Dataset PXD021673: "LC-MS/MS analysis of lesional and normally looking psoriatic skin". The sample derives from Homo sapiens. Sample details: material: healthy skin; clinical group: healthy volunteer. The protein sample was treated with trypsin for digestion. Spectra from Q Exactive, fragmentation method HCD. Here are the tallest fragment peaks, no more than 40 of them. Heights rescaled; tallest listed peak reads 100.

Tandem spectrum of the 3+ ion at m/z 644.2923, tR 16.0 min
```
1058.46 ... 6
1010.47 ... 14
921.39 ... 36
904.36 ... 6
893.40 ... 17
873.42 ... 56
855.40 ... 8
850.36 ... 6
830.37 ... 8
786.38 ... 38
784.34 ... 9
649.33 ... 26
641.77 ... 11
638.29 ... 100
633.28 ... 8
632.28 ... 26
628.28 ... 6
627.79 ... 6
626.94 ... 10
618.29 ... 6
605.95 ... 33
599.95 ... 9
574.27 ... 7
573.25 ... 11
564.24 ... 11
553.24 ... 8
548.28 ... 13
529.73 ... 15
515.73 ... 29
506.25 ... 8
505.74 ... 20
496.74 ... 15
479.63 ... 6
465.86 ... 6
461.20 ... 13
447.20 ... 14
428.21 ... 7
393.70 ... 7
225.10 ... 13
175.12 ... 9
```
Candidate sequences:
* DRSGHSGSHHSHTTSQGR	very strong
Mods: none; Molecular formula: C74H115N33O29; Error: +0.6 ppm; Bond coverage: 11 of 17; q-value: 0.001; Protein's organism: Homo sapiens; Measured neutral mass: 1929.855 Da; Specificity: one end was not made by the enzyme; Residues the ladder does not order: S3-H5, S6-S8, T14-Q16
Peak annotations:
y1 175.12
y5 548.28
y6 649.33
y7 786.38
y7(2+) 393.70
y8 873.42
y9 1010.47
y9(2+) 505.74
y10(2+) 574.27
y16(2+) 830.37
y17(3+) 605.95
b5 553.24
b8 784.34
b9 921.39
b9(2+) 461.20
b10 1058.46
b10(2+) 529.73
b11(2+) 573.25
b12(2+) 641.77
b16(2+) 850.36
y8-18 855.40
y8-18(2+) 428.21
y9-18(2+) 496.74
b9-17 904.36
b11-18(2+) 564.24
a9 893.40
precursor-18(3+) 638.29
internal HS 225.10